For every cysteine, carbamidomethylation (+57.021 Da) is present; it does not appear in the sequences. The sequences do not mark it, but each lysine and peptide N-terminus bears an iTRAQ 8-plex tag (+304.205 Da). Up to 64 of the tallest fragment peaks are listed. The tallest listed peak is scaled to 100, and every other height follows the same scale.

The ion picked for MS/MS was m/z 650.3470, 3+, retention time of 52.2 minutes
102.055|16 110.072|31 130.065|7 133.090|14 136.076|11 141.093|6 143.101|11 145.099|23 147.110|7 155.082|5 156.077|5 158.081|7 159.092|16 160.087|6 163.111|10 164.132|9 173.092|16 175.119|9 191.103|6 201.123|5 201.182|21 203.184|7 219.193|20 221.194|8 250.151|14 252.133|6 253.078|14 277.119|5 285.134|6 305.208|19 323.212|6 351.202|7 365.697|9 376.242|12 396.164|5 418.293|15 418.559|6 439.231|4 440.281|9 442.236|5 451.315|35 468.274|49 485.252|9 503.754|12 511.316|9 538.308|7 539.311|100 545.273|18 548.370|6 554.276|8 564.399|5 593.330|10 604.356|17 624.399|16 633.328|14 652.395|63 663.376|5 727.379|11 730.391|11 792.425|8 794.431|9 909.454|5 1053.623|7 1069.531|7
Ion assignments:
191.103 y2
468.274 b1
539.311 b2
652.395 b3
102.055 y1-H2O
173.092 y2-H2O
440.281 a1
511.316 a2
624.399 a3
252.133 int. PPG
351.202 int. PPGV
593.330 int. PPGVLE
110.072 immonium H
136.076 immonium Y
Putative peptide: YALPPGVLEHFETAT
Estimated confidence: very low, 25%
Other possibilities: anything else (medium, 75%)
Neutral mass: 1948.019 Da

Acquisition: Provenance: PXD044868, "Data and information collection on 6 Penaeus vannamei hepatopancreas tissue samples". The sample comes from Penaeus vannamei. The proteins had been digested by trypsin. Acquisition was done on Q Exactive HF.